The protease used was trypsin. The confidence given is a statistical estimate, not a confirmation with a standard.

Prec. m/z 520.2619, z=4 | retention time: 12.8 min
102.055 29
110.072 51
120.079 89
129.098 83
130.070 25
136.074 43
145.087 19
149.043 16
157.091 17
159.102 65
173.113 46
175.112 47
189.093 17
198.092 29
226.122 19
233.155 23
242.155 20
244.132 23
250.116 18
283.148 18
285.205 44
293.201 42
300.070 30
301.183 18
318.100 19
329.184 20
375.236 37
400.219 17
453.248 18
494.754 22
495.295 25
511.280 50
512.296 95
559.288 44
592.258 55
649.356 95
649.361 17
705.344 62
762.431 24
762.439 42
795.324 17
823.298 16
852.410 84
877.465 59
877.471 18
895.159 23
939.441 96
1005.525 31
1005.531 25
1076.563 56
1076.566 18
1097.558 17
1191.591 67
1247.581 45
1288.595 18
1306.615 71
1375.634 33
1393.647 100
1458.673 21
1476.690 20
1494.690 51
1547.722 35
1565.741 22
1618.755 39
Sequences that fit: {"IGTGLAATSDDAQDIHHSIR": 0.99}
Chemical formula: C86H140N28O32
Theoretical neutral mass: 2077.0188 Da
Explained intensity: 45%
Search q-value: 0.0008
Termini: one end was not made by the enzyme
Residues the ladder does not order: I1-G4, L5-A6, S18-R20
Fragment ions: 1393.647 is y12, 512.296 is y4, 649.356 is y5, 852.410 is b17++, 1306.615 is y11, 1191.591 is y10, 877.465 is y7, 1076.563 is y9, 1494.690 is y13, 110.072 is immonium H, 762.439 is y6, 1618.755 is y15-H2O, 375.236 is y3, 1547.722 is y14-H2O, 1375.634 is y12-H2O, 1005.525 is y8, 495.295 is b6-H2O, 244.132 is int. AAT, 494.754 is y8-NH3++, 1565.741 is y14, 329.184 is b4, 1476.690 is y13-H2O, 1288.595 is y11-H2O